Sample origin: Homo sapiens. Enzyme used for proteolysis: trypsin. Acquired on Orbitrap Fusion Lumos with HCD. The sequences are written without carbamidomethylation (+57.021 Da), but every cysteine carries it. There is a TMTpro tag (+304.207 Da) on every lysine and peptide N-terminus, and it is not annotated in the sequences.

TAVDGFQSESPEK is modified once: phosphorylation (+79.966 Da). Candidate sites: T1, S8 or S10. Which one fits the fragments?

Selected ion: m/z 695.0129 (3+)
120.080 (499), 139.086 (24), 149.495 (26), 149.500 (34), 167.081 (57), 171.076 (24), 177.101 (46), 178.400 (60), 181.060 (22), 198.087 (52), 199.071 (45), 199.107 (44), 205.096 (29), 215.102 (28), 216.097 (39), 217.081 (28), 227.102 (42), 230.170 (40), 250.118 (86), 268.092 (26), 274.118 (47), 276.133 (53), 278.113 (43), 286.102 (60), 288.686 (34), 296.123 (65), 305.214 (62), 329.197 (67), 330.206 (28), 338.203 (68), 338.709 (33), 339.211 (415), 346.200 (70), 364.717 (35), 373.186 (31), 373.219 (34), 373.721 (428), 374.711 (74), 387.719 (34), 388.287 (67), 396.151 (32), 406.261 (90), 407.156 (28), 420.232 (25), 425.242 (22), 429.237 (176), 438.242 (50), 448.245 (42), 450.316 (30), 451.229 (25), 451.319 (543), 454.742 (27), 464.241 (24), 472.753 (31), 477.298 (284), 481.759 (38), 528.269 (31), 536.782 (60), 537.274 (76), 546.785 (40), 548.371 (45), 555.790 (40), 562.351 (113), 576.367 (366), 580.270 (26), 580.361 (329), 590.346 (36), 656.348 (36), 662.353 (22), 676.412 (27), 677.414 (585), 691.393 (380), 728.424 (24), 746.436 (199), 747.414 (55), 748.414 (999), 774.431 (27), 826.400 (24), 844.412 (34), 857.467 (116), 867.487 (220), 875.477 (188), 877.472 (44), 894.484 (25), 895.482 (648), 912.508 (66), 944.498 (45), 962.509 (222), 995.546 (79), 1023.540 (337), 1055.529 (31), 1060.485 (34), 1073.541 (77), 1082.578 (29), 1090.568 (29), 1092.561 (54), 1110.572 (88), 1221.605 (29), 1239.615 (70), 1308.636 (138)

The modification sits at S10, so the peptide is TAVDGFQSES(+79.97)PEK. A fit to y4 at 844.412, b8 at 1110.572 and b9 at 1239.615 is obtained with S10 and not with S8. Localization to S10 is in line with b4 at 691.393, b5 at 748.414 and b6 at 895.482; localization to T1 is not.

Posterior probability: 99%
Annotation: 120.080 [Imm-F], 177.101 [GF-CO internal], 198.087 [QS-H2O internal], 199.071 [SE-H2O internal], 199.107 [PE-CO internal], 205.096 [GF internal], 215.102 [VD internal], 216.097 [QS internal], 217.081 [SE internal], 227.102 [PE internal], 276.133 [FQ internal], 305.214 [intact tag], 330.206 [y3-H2O^2], 339.211 [y3^2], 373.721 [y4-H3PO4^2], 406.261 [b1], 438.242 [y5-H3PO4^2], 451.319 [y1], 477.298 [b2], 481.759 [y6-H3PO4^2], 548.371 [a3], 562.351 [y2-H2O], 576.367 [b3], 580.361 [y2], 662.353 [parent-H3PO4^3], 677.414 [y3], 691.393 [b4], 746.436 [y4-H3PO4], 748.414 [b5], 826.400 [y4-H2O], 844.412 [y4], 867.487 [a6], 875.477 [y5-H3PO4], 877.472 [b6-H2O], 895.482 [b6], 962.509 [y6-H3PO4], 995.546 [a7], 1023.540 [b7], 1060.485 [y6], 1082.578 [a8], 1090.568 [y7-H3PO4], 1092.561 [b8-H2O], 1110.572 [b8], 1221.605 [b9-H2O], 1239.615 [b9], 1308.636 [b10-H3PO4]